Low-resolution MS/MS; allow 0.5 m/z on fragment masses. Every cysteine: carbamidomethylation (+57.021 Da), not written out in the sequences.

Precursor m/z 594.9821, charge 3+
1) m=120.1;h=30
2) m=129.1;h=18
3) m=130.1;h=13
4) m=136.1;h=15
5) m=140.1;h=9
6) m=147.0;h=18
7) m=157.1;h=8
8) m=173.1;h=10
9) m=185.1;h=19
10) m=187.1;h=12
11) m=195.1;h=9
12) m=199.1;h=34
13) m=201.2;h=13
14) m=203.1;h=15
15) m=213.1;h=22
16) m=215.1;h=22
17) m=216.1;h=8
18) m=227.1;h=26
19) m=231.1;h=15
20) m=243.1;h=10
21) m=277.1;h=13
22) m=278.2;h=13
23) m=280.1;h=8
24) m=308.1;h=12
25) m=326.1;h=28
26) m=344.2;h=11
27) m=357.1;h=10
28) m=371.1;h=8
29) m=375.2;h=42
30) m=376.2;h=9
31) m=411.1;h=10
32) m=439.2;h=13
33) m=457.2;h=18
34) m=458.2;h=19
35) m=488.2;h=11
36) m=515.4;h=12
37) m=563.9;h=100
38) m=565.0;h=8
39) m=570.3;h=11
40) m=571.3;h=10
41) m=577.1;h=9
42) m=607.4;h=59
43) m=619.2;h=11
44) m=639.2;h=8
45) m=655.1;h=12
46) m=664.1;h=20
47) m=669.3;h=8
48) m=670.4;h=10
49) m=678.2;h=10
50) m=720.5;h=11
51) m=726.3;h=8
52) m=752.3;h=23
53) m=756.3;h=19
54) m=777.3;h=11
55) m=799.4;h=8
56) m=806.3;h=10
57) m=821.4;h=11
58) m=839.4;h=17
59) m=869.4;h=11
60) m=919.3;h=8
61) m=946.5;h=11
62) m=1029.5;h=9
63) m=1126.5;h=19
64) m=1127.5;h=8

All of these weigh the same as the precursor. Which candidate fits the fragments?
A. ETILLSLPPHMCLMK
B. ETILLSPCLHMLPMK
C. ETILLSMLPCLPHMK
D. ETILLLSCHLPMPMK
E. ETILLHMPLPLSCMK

Option: B; peptide: ETILLSPCLHMLPMK. Matched b and y ions stand at 14 for A, 20 for B, 13 for C, 13 for D and 11 for E.

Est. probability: 0.99
Ions assigned: {"129.1": "y1-H2O", "147.0": "y1", "203.1": "a2", "213.1": "b2-H2O", "231.1": "b2", "278.2": "y2", "326.1": "b3-H2O", "344.2": "b3", "375.2": "y3", "376.2": "y3+i", "439.2": "b4-H2O", "457.2": "b4", "458.2": "b8^2", "488.2": "y4", "515.4": "y8^2", "563.9": "y9^2", "570.3": "b5", "607.4": "y10^2", "619.2": "y5", "664.1": "y11^2", "720.5": "y12^2", "756.3": "y6", "869.4": "y7", "1029.5": "y8", "1126.5": "y9", "1127.5": "y9+i"}